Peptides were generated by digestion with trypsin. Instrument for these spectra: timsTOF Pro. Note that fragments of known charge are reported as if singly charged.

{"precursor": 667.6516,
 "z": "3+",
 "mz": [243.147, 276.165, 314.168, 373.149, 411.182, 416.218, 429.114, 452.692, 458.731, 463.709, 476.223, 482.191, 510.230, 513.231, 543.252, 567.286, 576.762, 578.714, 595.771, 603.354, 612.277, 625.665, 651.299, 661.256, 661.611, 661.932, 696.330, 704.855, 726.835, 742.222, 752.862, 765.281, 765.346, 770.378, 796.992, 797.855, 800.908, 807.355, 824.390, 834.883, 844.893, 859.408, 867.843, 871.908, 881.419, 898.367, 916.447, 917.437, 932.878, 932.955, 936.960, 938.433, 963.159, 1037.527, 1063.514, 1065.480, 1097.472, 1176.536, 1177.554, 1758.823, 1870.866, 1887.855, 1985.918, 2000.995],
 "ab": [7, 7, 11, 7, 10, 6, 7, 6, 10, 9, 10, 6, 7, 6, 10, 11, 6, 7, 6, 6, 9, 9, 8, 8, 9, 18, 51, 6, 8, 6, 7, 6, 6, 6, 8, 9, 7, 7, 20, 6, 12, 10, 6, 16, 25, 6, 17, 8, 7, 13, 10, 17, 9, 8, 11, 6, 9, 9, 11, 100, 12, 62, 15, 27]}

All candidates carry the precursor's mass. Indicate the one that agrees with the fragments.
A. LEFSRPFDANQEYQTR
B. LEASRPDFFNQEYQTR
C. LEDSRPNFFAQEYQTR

Candidate B. A count of matched b and y ions gives 9 for A, 13 for B and 7 for C.

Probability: 0.99
Matched peaks:
- y2+, 276.165
- b3+, 314.168
- b8++, 458.731
- y8++, 543.252
- y4+, 567.286
- y5+, 696.330
- y6-NH3+, 807.355
- y6+, 824.390
- b8+, 916.447
- y7+, 938.433
- b9+, 1063.514
- b10+, 1177.554
- y14+, 1758.823
- y15+, 1887.855